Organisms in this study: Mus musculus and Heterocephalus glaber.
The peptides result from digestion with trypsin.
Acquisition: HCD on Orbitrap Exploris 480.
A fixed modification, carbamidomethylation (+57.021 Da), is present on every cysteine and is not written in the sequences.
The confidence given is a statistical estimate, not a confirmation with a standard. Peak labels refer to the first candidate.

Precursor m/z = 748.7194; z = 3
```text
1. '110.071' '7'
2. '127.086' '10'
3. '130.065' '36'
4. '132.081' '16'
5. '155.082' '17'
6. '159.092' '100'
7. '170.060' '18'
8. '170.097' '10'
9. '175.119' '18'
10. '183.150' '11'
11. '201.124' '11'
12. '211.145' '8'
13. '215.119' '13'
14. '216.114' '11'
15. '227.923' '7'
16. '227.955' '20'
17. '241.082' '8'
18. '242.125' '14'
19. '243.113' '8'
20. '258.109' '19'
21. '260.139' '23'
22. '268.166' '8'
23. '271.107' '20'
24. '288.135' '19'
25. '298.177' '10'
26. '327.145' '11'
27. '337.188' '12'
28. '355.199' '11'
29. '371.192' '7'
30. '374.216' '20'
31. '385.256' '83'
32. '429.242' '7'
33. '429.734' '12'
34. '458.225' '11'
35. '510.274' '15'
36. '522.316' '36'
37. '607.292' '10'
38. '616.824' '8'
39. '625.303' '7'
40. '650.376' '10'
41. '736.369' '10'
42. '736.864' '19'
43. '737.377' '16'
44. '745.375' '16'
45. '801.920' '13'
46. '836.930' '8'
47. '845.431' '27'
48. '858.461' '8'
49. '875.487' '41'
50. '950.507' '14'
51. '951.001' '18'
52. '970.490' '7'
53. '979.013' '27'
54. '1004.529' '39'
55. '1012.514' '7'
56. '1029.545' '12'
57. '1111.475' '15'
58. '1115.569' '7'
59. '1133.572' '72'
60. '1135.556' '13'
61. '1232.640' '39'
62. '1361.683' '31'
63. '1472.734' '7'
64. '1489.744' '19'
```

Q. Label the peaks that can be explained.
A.
* 175.119 = y_1+ +R
* 385.256 = y_3+ +PL
* 522.316 = y_4+ +H
* 650.376 = y_5+ +Q
* 374.216 = y_6++ +P
* 875.487 = y_7+ +Q
* 1004.529 = y_8+ +E
* 1133.572 = y_9+ +E
* 1232.640 = y_10+ +V
* 616.824 = y_10++
* 1361.683 = y_11+ +E
* 1489.744 = y_12+ +Q
* 745.375 = y_12++
* 801.920 = y_13++ +L
* 845.431 = y_14++ +S
* 950.507 = y_16++ +PL
* 979.013 = y_17++ +G
* 1029.545 = y_18++ +T
* 288.135 = b_2+ +WT
* 1012.514 = b_9+
* 858.461 = y_7-NH3+
* 429.734 = y_7-NH3++
* 1115.569 = y_9-H2O+
* 736.369 = y_12-H2O++
* 736.864 = y_12-NH3++
* 327.145 = b_3-H2O+
* 260.139 = a_2+
* 127.086 = internal-GP-CO
* 155.082 = internal-GP
* 183.150 = internal-PL-CO
* 201.124 = internal-LS
* 211.145 = internal-PL
* 258.109 = internal-QE
* 268.166 = internal-GPL
* 298.177 = internal-PLS
* 355.199 = internal-GPLS
* 371.192 = internal-LQE
* 458.225 = internal-SLQE
* 110.071 = immonium H
* 159.092 = immonium W
* 951.001 = y_16++ isotope

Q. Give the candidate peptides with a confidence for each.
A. WTGPLSLQEVEEQPQHPLR (prob. 0.99)

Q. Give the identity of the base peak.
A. m/z 159.092 is identified as immonium W, representing the immonium ion of tryptophan.

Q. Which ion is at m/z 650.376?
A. The signal at m/z 650.376 is annotated y_5+: the last 5 residues (QHPLR), charge 1+.

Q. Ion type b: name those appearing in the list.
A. b2 and b9.

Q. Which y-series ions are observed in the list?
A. y1, y3, y4, y5, y6, y7, y8, y9, y10, y11, y12, y13, y14, y16, y17 and y18.